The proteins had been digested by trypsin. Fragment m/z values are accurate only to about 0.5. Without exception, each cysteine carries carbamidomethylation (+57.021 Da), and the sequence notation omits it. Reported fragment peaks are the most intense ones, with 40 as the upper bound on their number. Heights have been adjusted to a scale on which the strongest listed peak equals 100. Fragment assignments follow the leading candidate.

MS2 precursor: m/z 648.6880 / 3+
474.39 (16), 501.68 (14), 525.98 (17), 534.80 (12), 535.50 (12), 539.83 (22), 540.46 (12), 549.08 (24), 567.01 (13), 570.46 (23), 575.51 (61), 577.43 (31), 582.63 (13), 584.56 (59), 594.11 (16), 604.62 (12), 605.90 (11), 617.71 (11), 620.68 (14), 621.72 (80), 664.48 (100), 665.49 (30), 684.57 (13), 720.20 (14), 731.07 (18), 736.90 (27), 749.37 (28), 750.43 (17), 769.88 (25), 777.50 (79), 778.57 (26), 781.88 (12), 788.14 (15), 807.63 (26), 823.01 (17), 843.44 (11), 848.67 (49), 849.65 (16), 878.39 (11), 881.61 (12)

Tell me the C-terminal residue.
That is lysine (K).

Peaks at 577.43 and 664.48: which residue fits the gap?
Spacing 87.05 -> serine (S), residue mass 87.03.

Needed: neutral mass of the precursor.
The m/z less the proton mass (1.00728), all multiplied by 3, is 1943.042 Da.

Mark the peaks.
y5 at 577.43; y6 at 664.48; y7 at 777.50; y8 at 848.67; b8 at 807.63; b11++ at 549.08; b12++ at 584.56; b14++ at 684.57; b12-H2O++ at 575.51; y6 13C at 665.49; y7 13C at 778.57; y8 13C at 849.65

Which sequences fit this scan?
VGILHSLSGTMAISETSLK
Estimated probability: 99%